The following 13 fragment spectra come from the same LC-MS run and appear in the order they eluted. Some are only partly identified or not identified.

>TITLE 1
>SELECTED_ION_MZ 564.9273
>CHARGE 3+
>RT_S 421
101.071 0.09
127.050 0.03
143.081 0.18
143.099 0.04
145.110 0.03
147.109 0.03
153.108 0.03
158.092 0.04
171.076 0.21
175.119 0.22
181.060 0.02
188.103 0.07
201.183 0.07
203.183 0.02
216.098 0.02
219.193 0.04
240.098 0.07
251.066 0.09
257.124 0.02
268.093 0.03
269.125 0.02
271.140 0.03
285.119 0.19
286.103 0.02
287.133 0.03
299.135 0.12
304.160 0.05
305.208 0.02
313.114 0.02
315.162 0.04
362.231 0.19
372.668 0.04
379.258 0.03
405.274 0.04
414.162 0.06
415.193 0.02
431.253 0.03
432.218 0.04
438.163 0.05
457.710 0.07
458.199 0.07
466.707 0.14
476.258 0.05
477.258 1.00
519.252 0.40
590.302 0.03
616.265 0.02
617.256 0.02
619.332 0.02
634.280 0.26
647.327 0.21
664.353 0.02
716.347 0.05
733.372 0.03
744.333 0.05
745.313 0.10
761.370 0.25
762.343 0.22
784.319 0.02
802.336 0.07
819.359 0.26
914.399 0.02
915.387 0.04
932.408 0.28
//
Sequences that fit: {"[iTRAQ8plex]-GDP[Oxidation]GNP[Oxidation]GQDSQER": "90%"}
Precursor mass error: -3.1 ppm; Backbone bonds with an ion: 12 of 12; From protein: Collagen alpha-3(VI) chain (COL6A3, P12111); Residues the ladder does not order: none
Peak annotations: {"101.07": "Imm-Q", "143.08": "int(P[Oxidation]G-28)", "158.09": "y1-17", "171.08": "int(P[Oxidation]G)", "175.12": "y1", "188.10": "int(SQ-28)", "216.10": "int(SQ)", "285.12": "int(P[Oxidation]GN)", "286.10": "int(DP[Oxidation]G)", "287.13": "y2-17", "299.14": "int(P[Oxidation]GQ)", "304.16": "y2", "362.23": "b1", "372.67": "y6-18(2+)", "414.16": "int(P[Oxidation]GQD)", "415.19": "y3-17", "432.22": "y3", "457.71": "y8-18(2+)", "458.20": "y8-17(2+)", "466.71": "y8(2+)", "477.26": "b2", "519.25": "y4", "590.30": "b3", "616.27": "y5-18", "617.26": "y5-17", "619.33": "a4", "634.28": "y5", "647.33": "b4", "733.37": "a5", "744.33": "b5-17", "745.31": "y6-17", "761.37": "b5", "762.34": "y6", "802.34": "y7-17", "819.36": "y7", "914.40": "b7-17", "915.39": "y8-17", "932.41": "y8"}

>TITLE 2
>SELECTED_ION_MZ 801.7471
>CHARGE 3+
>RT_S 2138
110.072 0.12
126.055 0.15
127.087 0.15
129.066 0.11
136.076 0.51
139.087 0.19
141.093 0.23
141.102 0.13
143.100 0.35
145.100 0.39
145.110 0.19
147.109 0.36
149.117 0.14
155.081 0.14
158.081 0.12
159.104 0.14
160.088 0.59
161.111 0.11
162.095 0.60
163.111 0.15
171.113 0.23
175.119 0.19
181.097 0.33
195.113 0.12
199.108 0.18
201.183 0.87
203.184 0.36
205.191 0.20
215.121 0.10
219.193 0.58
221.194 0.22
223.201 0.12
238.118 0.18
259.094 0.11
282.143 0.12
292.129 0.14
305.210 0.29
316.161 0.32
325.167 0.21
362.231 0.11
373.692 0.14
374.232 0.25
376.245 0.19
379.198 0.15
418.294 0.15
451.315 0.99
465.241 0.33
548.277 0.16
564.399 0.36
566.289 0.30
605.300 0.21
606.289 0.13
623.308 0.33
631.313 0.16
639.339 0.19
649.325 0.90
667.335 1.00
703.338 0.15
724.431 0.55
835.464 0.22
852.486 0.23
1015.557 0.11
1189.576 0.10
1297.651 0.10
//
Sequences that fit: {"[iTRAQ8plex]-C[Carbamidomethyl]TTPPPSSGPTYQC[Carbamidomethyl]LK[iTRAQ8plex] isolated at M+1": "99%"}
Backbone bonds with an ion: 9 of 15; From protein: Plasminogen (PLG, P00747); Residues the ladder does not order: P4-G9, P10-T11
Peak annotations: {"136.08": "Imm-Y", "282.14": "int(PPS)", "305.21": "intact tag", "379.20": "int(PPPS)", "451.32": "y1", "465.24": "b1", "548.28": "b2-18", "564.40": "y2", "566.29": "b2", "639.34": "a3", "649.33": "b3-18", "667.34": "b3", "724.43": "y3", "835.46": "y4-17", "852.49": "y4", "1015.56": "y5", "1189.58": "b9"}

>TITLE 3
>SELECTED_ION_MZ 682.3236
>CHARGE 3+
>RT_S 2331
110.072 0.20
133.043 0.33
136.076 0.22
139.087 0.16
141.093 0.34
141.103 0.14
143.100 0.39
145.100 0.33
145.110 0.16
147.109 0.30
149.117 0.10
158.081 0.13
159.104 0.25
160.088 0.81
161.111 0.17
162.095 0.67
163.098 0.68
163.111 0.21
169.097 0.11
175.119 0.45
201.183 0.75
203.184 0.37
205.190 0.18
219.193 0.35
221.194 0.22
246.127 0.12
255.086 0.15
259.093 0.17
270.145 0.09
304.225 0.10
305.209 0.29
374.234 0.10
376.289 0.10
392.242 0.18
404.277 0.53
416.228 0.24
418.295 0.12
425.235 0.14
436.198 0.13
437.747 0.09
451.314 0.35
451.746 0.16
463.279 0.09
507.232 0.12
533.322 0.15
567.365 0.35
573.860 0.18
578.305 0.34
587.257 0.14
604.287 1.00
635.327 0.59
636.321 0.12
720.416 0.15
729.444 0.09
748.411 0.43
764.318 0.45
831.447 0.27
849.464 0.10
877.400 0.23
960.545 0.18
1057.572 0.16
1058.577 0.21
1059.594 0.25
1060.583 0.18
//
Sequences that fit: {"[iTRAQ8plex]-SADGLTASC[Carbamidomethyl]LC[Carbamidomethyl]PATC[Carbamidomethyl]R isolated at M+1": "99%"}
Backbone bonds with an ion: 12 of 15; From protein: Agrin (AGRN, O00468); Residues the ladder does not order: A7-C9, T14-C15
Peak annotations: {"133.04": "Imm-C(cam)", "175.12": "y1", "270.15": "int(PAT)", "305.21": "intact tag", "392.24": "b1", "436.20": "y3", "463.28": "b2", "507.23": "y4", "578.31": "b3", "587.26": "y5-17", "604.29": "y5", "635.33": "b4", "720.42": "a5", "748.41": "b5", "764.32": "y6", "831.45": "b6-18", "849.46": "b6", "877.40": "y7"}

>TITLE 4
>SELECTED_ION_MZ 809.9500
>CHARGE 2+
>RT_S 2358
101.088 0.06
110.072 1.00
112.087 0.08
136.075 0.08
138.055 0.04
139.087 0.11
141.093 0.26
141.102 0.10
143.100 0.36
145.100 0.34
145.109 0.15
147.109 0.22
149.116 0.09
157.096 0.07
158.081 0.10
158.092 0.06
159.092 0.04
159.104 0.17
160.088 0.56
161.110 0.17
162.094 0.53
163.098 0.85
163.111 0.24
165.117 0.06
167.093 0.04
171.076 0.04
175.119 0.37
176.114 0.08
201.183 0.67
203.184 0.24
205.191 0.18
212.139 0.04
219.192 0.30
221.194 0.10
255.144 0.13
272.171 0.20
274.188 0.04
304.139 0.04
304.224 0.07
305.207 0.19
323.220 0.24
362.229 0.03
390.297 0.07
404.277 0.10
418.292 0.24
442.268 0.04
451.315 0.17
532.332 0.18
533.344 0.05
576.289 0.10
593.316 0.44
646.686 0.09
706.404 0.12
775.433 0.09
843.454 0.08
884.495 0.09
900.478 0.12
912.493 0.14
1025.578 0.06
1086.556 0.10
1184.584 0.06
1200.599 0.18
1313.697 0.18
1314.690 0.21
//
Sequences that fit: {"[iTRAQ8plex]-LNWGHIPSHPR isolated at M+1": "99%"}
Backbone bonds with an ion: 8 of 10; From protein: Basement membrane-specific heparan sulfate proteoglycan core protein (HSPG2, P98160); Residues the ladder does not order: P7-H9
Peak annotations: {"110.07": "Imm-H", "112.09": "Imm-R-17", "158.09": "y1-17", "159.09": "Imm-W", "175.12": "y1", "255.14": "y2-17", "272.17": "y2", "390.30": "a1", "418.29": "b1", "532.33": "b2", "576.29": "y5-17", "593.32": "y5", "706.40": "y6", "775.43": "b4", "843.45": "y7", "900.48": "y8", "912.49": "b5", "1025.58": "b6", "1086.56": "y9", "1200.60": "y10"}

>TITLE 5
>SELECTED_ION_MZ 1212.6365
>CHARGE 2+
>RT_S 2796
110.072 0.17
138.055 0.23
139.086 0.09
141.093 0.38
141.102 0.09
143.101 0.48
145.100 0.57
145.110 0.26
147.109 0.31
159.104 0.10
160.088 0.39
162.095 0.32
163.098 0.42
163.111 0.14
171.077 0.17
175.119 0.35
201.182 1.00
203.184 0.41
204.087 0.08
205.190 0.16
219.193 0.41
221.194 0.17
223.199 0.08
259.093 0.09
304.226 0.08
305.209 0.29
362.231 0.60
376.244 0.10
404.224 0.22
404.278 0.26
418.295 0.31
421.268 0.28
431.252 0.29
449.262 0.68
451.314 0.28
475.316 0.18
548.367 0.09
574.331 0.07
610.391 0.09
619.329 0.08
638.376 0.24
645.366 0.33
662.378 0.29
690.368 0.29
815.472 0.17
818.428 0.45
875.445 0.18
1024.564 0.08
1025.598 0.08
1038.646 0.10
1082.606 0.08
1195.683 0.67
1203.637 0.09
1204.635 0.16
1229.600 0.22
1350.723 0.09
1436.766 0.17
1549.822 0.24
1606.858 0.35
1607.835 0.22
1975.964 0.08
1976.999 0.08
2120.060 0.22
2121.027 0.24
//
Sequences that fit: {"[iTRAQ8plex]-GSP[Oxidation]GAQGP[Oxidation]P[Oxidation]GAP[Oxidation]GPLGIAGITGAR": "70%"}
Peak annotations: {"175.12": "y1", "305.21": "intact tag", "362.23": "b1", "404.22": "y4", "421.27": "a2", "431.25": "b2-18", "449.26": "b2", "574.33": "y6", "619.33": "b4", "645.37": "y7", "662.38": "y15(2+)", "690.37": "b5", "815.47": "y9", "818.43": "b6", "875.45": "b7", "1025.60": "y11", "1195.68": "y13", "1203.64": "precursor-18(2+)", "1229.60": "b11", "1436.77": "y16", "1549.82": "y17", "1606.86": "y18"}

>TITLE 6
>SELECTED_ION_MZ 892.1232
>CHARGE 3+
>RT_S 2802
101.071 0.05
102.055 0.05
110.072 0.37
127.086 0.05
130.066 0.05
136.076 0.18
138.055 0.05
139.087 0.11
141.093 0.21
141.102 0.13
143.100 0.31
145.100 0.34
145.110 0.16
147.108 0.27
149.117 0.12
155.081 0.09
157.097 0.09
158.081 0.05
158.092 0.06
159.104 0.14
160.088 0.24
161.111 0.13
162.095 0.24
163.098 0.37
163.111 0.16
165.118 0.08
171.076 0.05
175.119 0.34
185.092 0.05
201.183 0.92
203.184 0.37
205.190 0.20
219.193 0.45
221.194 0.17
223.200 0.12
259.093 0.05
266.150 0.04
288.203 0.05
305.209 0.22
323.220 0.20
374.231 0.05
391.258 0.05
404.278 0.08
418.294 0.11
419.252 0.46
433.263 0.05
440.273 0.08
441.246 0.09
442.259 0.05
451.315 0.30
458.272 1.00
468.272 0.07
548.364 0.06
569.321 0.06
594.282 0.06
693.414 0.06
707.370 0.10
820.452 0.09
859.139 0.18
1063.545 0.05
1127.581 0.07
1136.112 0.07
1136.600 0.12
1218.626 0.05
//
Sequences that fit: {"[iTRAQ8plex]-NPDADK[iTRAQ8plex]GPWC[Carbamidomethyl]FTTDPSVR isolated at M+3": "50%"}
Peak annotations: {"158.09": "y1-17", "175.12": "y1", "391.26": "a1", "419.25": "b1", "441.25": "y4-17", "458.27": "y4"}

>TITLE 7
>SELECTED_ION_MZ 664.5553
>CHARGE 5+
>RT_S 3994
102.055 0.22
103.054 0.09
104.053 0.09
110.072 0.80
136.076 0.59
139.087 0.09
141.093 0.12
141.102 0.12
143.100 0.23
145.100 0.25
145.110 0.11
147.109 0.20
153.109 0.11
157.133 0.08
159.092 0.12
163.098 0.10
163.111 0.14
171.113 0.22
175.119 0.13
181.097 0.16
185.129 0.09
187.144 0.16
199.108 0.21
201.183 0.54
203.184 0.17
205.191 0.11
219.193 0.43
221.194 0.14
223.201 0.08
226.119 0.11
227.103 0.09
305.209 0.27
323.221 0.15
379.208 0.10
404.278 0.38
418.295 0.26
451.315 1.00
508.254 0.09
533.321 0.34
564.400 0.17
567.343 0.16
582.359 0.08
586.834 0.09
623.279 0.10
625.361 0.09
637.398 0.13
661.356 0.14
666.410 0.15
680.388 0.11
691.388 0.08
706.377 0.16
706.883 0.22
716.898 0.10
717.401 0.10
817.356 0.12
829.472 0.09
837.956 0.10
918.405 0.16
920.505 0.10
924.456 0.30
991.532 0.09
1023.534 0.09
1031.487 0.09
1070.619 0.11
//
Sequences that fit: {"[iTRAQ8plex]-VYVYLQHPAGIEPTPTLTLTGHDEFGR isolated at M+3": "99%"}
Backbone bonds with an ion: 14 of 26; From protein: Integrin alpha-5 (ITGA5, P08648); Residues the ladder does not order: L5-Q6, H7-G10, I11-E12, P13-T18, G21-H22, F25-G26
Peak annotations: {"102.06": "Imm-E", "110.07": "Imm-H", "136.08": "Imm-Y", "175.12": "y1", "226.12": "int(PAG)", "305.21": "intact tag", "379.21": "y3", "404.28": "b1", "508.25": "y4", "567.34": "b2", "623.28": "y5", "666.41": "b3", "716.90": "b10(2+)", "717.40": "b10(2+) M+1", "817.36": "y7", "829.47": "b4", "837.96": "b12(2+)", "918.41": "y8", "1031.49": "y9", "1070.62": "b6"}

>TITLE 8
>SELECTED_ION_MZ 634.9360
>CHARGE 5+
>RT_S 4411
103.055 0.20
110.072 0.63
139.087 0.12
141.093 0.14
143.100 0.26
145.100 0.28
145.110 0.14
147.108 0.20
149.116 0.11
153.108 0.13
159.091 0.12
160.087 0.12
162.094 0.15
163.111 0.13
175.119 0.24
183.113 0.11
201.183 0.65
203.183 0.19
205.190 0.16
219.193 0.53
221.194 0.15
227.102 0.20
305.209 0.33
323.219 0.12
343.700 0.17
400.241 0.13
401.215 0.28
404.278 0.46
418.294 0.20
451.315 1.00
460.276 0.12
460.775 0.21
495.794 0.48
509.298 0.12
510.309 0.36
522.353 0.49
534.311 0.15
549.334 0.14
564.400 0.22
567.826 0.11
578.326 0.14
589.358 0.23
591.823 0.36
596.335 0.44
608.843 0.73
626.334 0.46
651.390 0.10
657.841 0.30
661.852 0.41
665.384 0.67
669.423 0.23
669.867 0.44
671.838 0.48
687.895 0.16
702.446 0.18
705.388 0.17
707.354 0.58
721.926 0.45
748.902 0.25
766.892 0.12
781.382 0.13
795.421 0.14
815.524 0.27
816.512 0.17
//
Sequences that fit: {"[iTRAQ8plex]-VANILHDDC[Carbamidomethyl]AFLSAFGDVSK[iTRAQ8plex]PER isolated at M+1": "99%"}
Backbone bonds with an ion: 17 of 22; From protein: Endoplasmic reticulum resident protein 44 (ERP44, Q9BS26); Residues the ladder does not order: A2-N3, H6-D7, F11-L12, S19-K20, P21-E22
Peak annotations: {"110.07": "Imm-H", "175.12": "y1", "305.21": "intact tag", "401.22": "y3", "404.28": "b1", "460.78": "y5(2+)", "510.31": "y6(2+)", "534.31": "b7(2+)", "567.83": "y7(2+)", "589.36": "b3", "591.82": "b8(2+)", "596.34": "y8(2+)", "669.87": "y9(2+)", "671.84": "b9(2+)", "702.45": "b4", "705.39": "y10(2+)", "707.35": "b10(2+)", "748.90": "y11(2+)", "815.52": "b5"}

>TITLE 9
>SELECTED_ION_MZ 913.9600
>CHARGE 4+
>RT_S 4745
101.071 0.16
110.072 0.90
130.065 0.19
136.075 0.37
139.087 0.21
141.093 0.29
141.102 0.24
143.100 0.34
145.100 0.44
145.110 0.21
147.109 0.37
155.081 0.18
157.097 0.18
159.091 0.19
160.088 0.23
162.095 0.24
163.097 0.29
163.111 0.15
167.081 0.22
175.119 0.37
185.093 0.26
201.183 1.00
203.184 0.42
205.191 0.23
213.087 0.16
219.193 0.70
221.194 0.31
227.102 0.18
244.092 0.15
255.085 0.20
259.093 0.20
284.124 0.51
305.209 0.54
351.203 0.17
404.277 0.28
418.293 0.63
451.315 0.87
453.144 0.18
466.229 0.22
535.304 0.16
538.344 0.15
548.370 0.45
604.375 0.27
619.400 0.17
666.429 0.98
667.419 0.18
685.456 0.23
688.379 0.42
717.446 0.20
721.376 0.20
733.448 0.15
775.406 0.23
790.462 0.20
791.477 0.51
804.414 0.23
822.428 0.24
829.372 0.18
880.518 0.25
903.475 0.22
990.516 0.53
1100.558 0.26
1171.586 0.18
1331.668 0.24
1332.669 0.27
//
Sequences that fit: {"[iTRAQ8plex]-TEWTPAPGPVDAYEIQFIPTTEGASPPFTAR isolated at M+2": "80%", "[iTRAQ8plex]-TEWTPAPGPVDAYEIQ[Deamidated]FIPTTEGASPPFTAR isolated at M+1": "10%"}
Deamidation and a 13C precursor both add about 1 Da.
From protein: Tenascin-X (TNXB, P22105)
Peak annotations for the leading candidate: {"101.07": "Imm-Q", "136.08": "Imm-Y", "159.09": "Imm-W", "175.12": "y1", "535.30": "b2", "688.38": "y6", "721.38": "b3", "775.41": "y7", "804.41": "b4-18", "822.43": "b4", "903.48": "y9", "990.52": "b6", "1331.67": "y13", "1332.67": "y13 M+1"}

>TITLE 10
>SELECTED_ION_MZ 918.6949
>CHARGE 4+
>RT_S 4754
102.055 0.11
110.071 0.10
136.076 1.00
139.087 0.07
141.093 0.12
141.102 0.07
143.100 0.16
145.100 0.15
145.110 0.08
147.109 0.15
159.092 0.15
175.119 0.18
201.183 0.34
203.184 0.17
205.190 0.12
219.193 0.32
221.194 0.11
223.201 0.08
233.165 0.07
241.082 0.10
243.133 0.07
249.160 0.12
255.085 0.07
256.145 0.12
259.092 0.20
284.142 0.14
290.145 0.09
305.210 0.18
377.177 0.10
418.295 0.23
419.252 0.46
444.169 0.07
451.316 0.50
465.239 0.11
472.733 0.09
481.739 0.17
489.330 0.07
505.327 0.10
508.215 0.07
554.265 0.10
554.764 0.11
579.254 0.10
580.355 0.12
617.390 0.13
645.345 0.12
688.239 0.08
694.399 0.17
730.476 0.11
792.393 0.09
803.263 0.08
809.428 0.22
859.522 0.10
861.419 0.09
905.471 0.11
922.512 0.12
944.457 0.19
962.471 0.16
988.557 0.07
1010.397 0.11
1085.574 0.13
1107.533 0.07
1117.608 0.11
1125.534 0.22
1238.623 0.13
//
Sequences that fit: {"[iTRAQ8plex]-NPETDTYILFNPWC[Carbamidomethyl]EDDAVYLDNEK[iTRAQ8plex] isolated at M+2": "95%"}
Backbone bonds with an ion: 12 of 24; From protein: Coagulation factor XIII A chain (F13A1, P00488); Residues the ladder does not order: P2-E3, T4-D5, L9-V19
Peak annotations: {"102.06": "Imm-E", "136.08": "Imm-Y", "159.09": "Imm-W", "305.21": "intact tag", "419.25": "b1", "444.17": "int(PWC[Carbamidomethyl])", "451.32": "y1", "580.36": "y2", "645.35": "b3", "688.24": "int(PWC[Carbamidomethyl]ED)", "694.40": "y3", "792.39": "y4-17", "803.26": "int(PWC[Carbamidomethyl]EDD)", "809.43": "y4", "861.42": "b5", "905.47": "y5-17", "922.51": "y5", "944.46": "b6-18", "962.47": "b6", "1085.57": "y6", "1107.53": "b7-18", "1125.53": "b7", "1238.62": "b8"}

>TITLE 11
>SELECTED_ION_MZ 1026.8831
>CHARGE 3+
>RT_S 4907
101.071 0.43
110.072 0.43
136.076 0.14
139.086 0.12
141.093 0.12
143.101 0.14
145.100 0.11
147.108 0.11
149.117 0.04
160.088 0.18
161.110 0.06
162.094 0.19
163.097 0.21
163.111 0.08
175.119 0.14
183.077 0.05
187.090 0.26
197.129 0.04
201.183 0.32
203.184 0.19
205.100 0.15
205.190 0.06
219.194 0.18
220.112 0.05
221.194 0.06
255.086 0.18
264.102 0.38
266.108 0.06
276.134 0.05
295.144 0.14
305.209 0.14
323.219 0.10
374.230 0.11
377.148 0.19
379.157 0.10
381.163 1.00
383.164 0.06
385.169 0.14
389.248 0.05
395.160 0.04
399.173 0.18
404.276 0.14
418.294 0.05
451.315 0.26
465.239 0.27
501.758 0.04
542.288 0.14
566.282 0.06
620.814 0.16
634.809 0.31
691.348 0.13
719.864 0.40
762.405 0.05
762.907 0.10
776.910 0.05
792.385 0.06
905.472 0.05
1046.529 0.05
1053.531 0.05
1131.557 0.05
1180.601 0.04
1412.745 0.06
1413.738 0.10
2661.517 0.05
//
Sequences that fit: {"[iTRAQ8plex]-ERGPEEEHLGILGPVIWAEVGDTIR isolated at M+2": "90%"}
Backbone bonds with an ion: 9 of 24; From protein: Ceruloplasmin (CP, P00450); Residues the ladder does not order: E1-E6, G13-I16, W17-D22, T23-I24
Peak annotations: {"110.07": "Imm-H", "175.12": "y1", "305.21": "intact tag", "389.25": "y3", "501.76": "b6(2+)", "566.28": "b7(2+)", "634.81": "b8(2+)", "691.35": "b9(2+)", "719.86": "b10(2+)", "1046.53": "y9", "1131.56": "b7", "1412.75": "y13", "1413.74": "y13 M+1"}

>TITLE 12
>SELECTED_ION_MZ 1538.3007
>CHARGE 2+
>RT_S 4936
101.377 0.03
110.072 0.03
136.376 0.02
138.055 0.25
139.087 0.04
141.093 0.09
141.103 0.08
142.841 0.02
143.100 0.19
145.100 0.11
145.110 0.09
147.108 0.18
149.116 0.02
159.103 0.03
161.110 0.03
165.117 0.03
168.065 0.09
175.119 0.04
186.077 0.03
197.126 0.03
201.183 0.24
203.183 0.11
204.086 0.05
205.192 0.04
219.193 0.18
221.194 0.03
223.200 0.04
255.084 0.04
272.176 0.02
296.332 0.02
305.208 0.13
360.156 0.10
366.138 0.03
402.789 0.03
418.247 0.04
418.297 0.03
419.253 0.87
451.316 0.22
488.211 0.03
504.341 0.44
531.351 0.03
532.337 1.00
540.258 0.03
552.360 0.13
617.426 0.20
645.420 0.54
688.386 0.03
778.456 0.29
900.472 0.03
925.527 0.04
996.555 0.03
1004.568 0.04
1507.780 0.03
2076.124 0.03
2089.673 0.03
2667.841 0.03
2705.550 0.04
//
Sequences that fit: {"[iTRAQ8plex]-NLIPFDQMTIEDLNEAFPETK[iTRAQ8plex] isolated at M+2": "80%", "[iTRAQ8plex]-NLIPFDQMTIEDLN[Deamidated]EAFPETK[iTRAQ8plex] isolated at M+1": "5%"}
Deamidation and a 13C precursor both add about 1 Da.
From protein: ATP synthase peripheral stalk subunit d, mitochondrial (ATP5PD, O75947)
Peak annotations for the leading candidate: {"360.16": "int(PFD)", "419.25": "b1", "451.32": "y1", "488.21": "int(PFDQ)", "504.34": "a2", "532.34": "b2", "552.36": "y2", "617.43": "a3", "645.42": "b3", "778.46": "y4", "925.53": "y5", "996.56": "y6", "1004.57": "b6"}

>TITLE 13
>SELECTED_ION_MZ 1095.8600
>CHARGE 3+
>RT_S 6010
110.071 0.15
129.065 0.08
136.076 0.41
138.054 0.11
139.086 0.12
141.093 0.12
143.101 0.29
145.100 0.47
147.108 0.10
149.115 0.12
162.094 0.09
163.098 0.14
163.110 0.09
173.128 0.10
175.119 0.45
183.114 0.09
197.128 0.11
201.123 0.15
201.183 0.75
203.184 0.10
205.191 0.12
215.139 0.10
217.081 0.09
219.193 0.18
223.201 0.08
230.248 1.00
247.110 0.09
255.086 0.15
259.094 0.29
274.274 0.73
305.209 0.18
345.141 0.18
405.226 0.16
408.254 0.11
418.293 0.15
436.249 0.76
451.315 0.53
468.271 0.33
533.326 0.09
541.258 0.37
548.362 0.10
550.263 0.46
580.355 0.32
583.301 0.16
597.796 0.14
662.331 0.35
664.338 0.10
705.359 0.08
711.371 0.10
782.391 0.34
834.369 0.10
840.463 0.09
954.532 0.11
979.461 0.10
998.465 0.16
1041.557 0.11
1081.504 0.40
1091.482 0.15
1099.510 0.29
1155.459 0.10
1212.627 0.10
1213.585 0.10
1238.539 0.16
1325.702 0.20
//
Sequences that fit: {"[iTRAQ8plex]-YDQATDTILTVTENIFSSM[Oxidation]GDAGEMVR isolated at M+1": "95%"}
Backbone bonds with an ion: 13 of 26; From protein: Talin-1 (TLN1, Q9Y490); Residues the ladder does not order: T5-D6, T10-F16, S17-M19, G20-D21, A22-E24, M25-V26
Peak annotations: {"136.08": "Imm-Y", "175.12": "y1", "305.21": "intact tag", "345.14": "int(TEN)", "405.23": "y3", "468.27": "b1", "583.30": "b2", "662.33": "y6", "711.37": "b3", "782.39": "b4", "834.37": "y8", "998.47": "b6", "1081.50": "b7-18", "1099.51": "b7", "1155.46": "y11", "1212.63": "b8", "1238.54": "y12-64", "1325.70": "b9"}

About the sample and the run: Species: Homo sapiens. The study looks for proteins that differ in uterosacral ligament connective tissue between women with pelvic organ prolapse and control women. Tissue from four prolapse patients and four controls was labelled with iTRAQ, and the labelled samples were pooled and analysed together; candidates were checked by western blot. Peptides were generated by digestion with trypsin. The mass spectrometer was Q Exactive.